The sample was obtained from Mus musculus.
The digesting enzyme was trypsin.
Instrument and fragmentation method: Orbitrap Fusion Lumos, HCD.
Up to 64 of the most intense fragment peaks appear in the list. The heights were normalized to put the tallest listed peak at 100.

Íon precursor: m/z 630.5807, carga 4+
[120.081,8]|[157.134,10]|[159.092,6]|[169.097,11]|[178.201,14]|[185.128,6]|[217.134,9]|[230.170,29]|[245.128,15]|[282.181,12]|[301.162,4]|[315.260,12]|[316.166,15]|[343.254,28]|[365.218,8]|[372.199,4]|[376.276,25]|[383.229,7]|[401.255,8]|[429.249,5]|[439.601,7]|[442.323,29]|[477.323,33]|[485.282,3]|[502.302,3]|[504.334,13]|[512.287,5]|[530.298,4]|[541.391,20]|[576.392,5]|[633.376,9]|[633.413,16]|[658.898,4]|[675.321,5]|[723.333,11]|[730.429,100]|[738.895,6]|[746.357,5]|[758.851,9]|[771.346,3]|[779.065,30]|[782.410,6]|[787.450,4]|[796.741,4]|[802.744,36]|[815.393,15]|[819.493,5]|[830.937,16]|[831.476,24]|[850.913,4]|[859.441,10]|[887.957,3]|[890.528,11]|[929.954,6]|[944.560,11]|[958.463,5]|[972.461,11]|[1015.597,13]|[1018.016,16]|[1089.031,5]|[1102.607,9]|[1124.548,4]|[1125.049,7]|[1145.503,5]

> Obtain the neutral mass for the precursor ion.
Taking the proton mass 1.00728 off the m/z and then multiplying by 4 gives 2518.294 Da.

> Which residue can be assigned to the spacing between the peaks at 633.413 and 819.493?
The observed gap, 186.080, agrees with the residue mass of tryptophan (W), 186.079.

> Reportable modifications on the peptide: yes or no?
Affirmative: a TMT 6/10/11-plex tag on K21.

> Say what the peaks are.
376.276 [y1+ +K[TMT6plex]] | 477.323 [y2+ +T] | 576.392 [y3+ +V] | 633.413 [y4+ +G] | 819.493 [y5+ +W] | 890.528 [y6+ +A] | 1102.607 [y8+ +PD] | 738.895 [y11++ +MSR] | 782.410 [y12++ +S] | 830.937 [y13++ +P] | 887.957 [y14++ +N] | 1018.016 [y16++ +PY] | 779.065 [y19+++ +SGR] | 802.744 [y20+++ +A] | 185.128 [b2+ +IA] | 485.282 [b5+ +SGR] | 859.441 [b8+ +PYN] | 815.393 [b15++] | 850.913 [b16++ +A] | 972.461 [b18++ +WG] | 157.134 [a2+] | 301.162 [int. SGR] | 372.199 [int. ASGR] | 159.092 [imm(W)] | 230.170 [tag ion]

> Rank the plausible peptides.
IASGRPYNPSMSRPDAWGVTK[TMT6plex], 0.99